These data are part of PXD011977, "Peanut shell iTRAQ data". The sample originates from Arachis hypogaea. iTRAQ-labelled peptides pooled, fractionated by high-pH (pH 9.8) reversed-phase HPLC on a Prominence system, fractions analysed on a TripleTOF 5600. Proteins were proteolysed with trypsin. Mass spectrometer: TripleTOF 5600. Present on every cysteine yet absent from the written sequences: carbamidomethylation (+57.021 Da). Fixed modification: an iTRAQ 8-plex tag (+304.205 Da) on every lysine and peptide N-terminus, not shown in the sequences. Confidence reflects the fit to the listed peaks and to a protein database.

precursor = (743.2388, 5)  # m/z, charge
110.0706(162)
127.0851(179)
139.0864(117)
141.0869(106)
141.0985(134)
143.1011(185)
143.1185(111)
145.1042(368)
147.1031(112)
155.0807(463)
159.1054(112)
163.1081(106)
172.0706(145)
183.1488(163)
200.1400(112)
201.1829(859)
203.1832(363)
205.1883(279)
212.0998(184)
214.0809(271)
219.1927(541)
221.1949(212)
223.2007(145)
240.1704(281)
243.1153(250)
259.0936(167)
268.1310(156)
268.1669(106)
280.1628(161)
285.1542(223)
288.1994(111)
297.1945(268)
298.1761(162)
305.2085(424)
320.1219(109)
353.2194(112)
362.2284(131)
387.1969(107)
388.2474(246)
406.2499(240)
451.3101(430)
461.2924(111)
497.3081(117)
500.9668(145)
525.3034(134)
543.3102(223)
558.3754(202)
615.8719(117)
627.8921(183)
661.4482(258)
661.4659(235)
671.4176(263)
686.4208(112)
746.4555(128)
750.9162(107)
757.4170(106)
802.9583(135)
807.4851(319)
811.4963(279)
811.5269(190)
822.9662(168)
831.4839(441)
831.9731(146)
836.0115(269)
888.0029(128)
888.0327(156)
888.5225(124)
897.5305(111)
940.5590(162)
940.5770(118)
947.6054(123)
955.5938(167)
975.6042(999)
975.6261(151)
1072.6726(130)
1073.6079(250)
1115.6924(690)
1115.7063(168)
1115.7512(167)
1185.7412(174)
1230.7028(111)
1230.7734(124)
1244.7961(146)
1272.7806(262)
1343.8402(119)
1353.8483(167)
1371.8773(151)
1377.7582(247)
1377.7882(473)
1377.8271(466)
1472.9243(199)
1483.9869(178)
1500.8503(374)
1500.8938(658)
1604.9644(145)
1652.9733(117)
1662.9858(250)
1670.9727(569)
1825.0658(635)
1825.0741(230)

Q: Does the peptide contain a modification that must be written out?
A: None.

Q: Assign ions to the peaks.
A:
- y1+, 451.3101
- y3+, 661.4482
- y7+, 1115.7063
- y8++, 615.8719
- y9+, 1377.8271
- y11+, 1604.9644
- y11++, 802.9583
- y12++, 831.4839
- y13++, 888.0327
- b1+, 406.2499
- b2+, 543.3102
- b3+, 975.6261
- b4+, 1072.6726
- b5+, 1185.7412
- b6+, 1272.7806
- b7+, 1371.8773
- b7++, 686.4208
- b8+, 1500.8938
- b8+++, 500.9668
- b9++, 807.4851
- b10+, 1670.9727
- b10++, 836.0115
- b12+, 1825.0741
- y12-NH3++, 822.9662
- b2-H2O+, 525.3034
- b6-H2O++, 627.8921
- b7-H2O+, 1353.8483
- b10-H2O+, 1652.9733
- a3+, 947.6054
- internal GPG, 212.0998
- internal PLS-H2O, 280.1628
- internal LGN, 285.1542
- internal PLS, 298.1761
- internal FDG, 320.1219
- Imm-H, 110.0706
- cleaved tag, 305.2085

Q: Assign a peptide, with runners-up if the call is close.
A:
- THKPLSVELGPGILGNIFDGIQRPLK, 99%

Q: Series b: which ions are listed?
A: b1, b2, b3, b4, b5, b6, b7, b8, b9, b10 and b12.

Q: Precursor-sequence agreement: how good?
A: The theoretical m/z is 743.2466, which gives an error of -10.5 ppm.